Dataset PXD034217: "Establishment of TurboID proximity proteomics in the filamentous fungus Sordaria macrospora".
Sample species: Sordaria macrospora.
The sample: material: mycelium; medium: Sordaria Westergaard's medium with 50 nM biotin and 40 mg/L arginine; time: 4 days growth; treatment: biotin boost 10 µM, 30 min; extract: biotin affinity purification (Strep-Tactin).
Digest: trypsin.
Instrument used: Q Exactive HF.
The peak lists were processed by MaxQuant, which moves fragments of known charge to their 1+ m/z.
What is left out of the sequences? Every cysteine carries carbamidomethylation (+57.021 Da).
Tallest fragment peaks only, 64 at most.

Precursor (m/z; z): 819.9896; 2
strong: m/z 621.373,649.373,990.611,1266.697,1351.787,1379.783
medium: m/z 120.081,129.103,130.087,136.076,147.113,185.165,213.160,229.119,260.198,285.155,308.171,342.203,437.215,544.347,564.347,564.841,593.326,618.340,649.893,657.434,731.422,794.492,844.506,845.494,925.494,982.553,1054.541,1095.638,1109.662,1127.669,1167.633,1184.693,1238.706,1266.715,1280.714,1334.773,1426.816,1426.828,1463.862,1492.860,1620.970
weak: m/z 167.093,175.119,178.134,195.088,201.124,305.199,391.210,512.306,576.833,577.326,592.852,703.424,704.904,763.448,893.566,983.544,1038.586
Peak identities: 147.113 y1 | 260.198 y2 | 544.347 y5 | 657.434 y6 | 794.492 y7 | 893.566 y8 | 990.611 y9 | 1127.669 y10 | 564.347 y10²⁺ | 1184.693 y11 | 592.852 y11²⁺ | 1426.816 y13 | 763.448 y14²⁺ | 213.160 b2 | 342.203 b3 | 512.306 b5 | 649.373 b6 | 845.494 b8 | 982.553 b9 | 1095.638 b10 | 576.833 b11²⁺ | 1266.697 b12 | 1379.783 b13 | 1492.860 b14 | 129.103 y1-H2O | 130.087 y1-NH3 | 704.904 y13-H2O²⁺ | 185.165 a2 | 621.373 a6 | 1238.706 a12 | 1351.787 a13 | 167.093 int GH-CO | 195.088 int GH | 201.124 int VE-CO | 229.119 int VE | 285.155 int LGN | 308.171 int LGH | 391.210 int GHPV | 437.215 int ELGH | 618.340 int PVHLGN
Proposed sequence: LVELGHPVHLGNIIK (prob. 0.99)
Bonds covered: 14 of 14
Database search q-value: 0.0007
Protein's organism: Sordaria macrospora
Neutral mass: 1637.965 Da
Order not shown by the fragments: none